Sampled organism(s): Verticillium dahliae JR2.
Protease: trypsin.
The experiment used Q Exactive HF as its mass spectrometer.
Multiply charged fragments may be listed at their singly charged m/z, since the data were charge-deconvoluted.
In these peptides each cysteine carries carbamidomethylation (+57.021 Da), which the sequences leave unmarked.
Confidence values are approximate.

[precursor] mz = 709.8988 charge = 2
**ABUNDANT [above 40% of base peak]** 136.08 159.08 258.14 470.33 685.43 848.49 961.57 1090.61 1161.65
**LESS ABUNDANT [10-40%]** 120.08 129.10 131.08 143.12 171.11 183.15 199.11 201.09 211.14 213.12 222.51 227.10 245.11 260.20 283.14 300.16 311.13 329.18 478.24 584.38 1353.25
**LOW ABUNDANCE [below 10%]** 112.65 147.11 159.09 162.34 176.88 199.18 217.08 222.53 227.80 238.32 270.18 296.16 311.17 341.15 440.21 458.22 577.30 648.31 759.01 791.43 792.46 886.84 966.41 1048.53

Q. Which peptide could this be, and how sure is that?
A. SAVAELYTNPIIK
Match probability: 0.99

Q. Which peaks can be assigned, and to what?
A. 129.10 y1-H2O; 131.08 a2; 136.08 imm Y; 143.12 internal-AV-CO; 147.11 y1; 159.08 b2; 171.11 internal-AV; 183.15 internal-PI-CO; 201.09 internal-AE; 211.14 internal-PI; 258.14 b3; 260.20 y2; 300.16 internal-VAE; 311.17 b4-H2O; 329.18 b4; 440.21 b5-H2O; 458.22 b5; 470.33 y4; 584.38 y5; 685.43 y6; 848.49 y7; 961.57 y8; 1090.61 y9; 1161.65 y10

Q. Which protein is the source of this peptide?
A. Succinate-semialdehyde dehydrogenase, mitochondrial (BJF96_g7725, A0AA45AJF0), residues 226 to 238.